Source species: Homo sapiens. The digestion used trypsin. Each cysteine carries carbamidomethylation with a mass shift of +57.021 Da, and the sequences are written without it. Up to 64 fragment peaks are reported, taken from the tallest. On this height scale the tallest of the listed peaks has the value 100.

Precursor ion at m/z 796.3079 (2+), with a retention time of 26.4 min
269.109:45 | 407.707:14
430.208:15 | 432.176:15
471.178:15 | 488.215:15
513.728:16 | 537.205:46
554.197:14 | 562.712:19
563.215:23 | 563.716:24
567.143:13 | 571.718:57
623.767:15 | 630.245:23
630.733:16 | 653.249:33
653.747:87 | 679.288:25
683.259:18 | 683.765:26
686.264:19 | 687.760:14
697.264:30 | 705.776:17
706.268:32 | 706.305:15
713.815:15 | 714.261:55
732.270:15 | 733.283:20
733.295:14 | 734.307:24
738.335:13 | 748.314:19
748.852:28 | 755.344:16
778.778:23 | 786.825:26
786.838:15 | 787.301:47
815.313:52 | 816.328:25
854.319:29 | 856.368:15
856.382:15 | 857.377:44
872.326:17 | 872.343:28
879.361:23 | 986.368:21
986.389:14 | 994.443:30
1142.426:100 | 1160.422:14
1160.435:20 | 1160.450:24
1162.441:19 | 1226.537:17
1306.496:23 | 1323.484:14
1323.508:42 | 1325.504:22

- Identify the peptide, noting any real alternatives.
  RGS[Phospho]FDATGNSSYSY (very high)

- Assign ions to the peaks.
  1142.426	b11-18
653.747	b12-17(2+)
571.718	b11-18(2+)
714.261	b6
815.313	b7
787.301	prec-18(2+)
537.205	b10(2+)
269.109	y2
1323.508	b12
653.249	b12-18(2+)
697.264	b13-17(2+)
854.319	b8-18
1306.496	b12-17
986.368	b9
1160.435	b11
686.264	a6
872.326	b8
705.776	b13(2+)
432.176	y3
488.215	b10-98(2+)